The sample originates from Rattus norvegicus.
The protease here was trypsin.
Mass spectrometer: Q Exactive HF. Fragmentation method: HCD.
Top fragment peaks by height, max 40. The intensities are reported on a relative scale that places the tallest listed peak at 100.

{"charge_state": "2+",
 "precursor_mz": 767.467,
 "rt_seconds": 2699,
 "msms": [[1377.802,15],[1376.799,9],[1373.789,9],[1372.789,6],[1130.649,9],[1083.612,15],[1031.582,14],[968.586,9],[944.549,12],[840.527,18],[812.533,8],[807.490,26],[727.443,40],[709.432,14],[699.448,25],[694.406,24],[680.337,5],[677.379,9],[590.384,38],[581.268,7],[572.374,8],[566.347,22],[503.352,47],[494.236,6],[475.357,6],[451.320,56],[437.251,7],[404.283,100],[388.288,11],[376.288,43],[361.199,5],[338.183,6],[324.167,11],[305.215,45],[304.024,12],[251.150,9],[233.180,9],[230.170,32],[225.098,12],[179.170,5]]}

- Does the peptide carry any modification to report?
  Yes, the peptide is modified: a TMTpro tag on the N-terminus and a TMTpro tag on K8.

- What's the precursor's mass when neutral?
  1532.919 Da [(m/z − 1.00728) × 2].

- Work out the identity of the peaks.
  451.320 y1, 566.347 y2, 694.406 y3, 807.490 y4, 944.549 y5, 1031.582 y6, 1130.649 y7, 404.283 b1, 503.352 b2, 590.384 b3, 727.443 b4, 840.527 b5, 968.586 b6, 1083.612 b7, 677.379 y3-NH3, 572.374 b3-H2O, 709.432 b4-H2O, 376.288 a1, 475.357 a2, 699.448 a4, 812.533 a5, 225.098 SH internal, 251.150 HL internal, 324.167 VSH internal, 338.183 SHL internal, 437.251 VSHL internal, 494.236 HLQD internal, 305.215 tag ion

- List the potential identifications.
  [TMTpro]-VVSHLQDK[TMTpro] (0.99)

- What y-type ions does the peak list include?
  y1, y2, y3, y4, y5, y6 and y7.

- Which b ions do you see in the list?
  b1, b2, b3, b4, b5, b6 and b7.

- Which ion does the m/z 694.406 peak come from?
  m/z 694.406 is identified as y3, representing the last 3 residues (QDK), charge 1+.